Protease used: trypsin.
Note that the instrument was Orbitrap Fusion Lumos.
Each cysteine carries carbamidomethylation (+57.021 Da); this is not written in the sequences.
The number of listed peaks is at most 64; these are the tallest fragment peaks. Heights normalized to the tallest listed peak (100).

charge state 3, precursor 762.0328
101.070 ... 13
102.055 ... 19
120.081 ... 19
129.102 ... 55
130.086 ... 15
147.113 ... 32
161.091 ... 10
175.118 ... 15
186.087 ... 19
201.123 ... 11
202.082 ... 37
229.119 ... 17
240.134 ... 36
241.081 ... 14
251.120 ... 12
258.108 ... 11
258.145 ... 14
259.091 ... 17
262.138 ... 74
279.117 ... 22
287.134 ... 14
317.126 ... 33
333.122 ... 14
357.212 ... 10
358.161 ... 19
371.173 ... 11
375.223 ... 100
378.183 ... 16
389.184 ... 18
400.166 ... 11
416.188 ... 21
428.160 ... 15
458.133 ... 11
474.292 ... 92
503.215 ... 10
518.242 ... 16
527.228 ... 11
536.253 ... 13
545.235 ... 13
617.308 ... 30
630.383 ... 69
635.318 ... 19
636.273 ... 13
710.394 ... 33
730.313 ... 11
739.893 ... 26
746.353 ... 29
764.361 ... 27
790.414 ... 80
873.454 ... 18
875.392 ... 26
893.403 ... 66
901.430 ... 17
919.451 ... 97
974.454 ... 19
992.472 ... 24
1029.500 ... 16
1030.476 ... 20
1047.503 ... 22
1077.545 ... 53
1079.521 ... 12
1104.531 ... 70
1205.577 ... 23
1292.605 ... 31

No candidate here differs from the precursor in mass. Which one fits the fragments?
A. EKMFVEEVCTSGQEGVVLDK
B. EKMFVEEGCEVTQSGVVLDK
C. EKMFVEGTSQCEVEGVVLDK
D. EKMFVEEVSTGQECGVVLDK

D, i.e. EKMFVEEVSTGQECGVVLDK. Matching b and y ions: 13 for A, 11 for B, 10 for C and 18 for D.

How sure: 0.99
Peak annotations: 101.07 is immonium Q | 102.06 is a1 | 120.08 is immonium F | 129.10 is y1-H2O | 130.09 is y1-NH3 | 147.11 is y1 | 186.09 is int. GQ | 201.12 is int. VE-CO | 229.12 is int. VE | 240.13 is b2-H2O | 241.08 is int. EE-H2O | 251.12 is int. MF-CO | 258.11 is int. QE | 258.15 is b2 | 259.09 is int. EE | 262.14 is y2 | 279.12 is int. MF | 287.13 is int. TGQ | 317.13 is int. CGV | 357.21 is y3-H2O | 358.16 is int. VEE | 371.17 is b3-H2O | 375.22 is y3 | 378.18 is int. MFV | 389.18 is b3 | 474.29 is y4 | 518.24 is b4-H2O | 536.25 is b4 | 617.31 is b5-H2O | 630.38 is y6 | 635.32 is b5 | 746.35 is b6-H2O | 764.36 is b6 | 790.41 is y7 | 875.39 is b7-H2O | 893.40 is b7 | 901.43 is y8-H2O | 919.45 is y8 | 974.45 is b8-H2O | 992.47 is b8 | 1029.50 is y9-H2O | 1030.48 is y9-NH3 | 1047.50 is y9 | 1104.53 is y10 | 1205.58 is y11 | 1292.61 is y12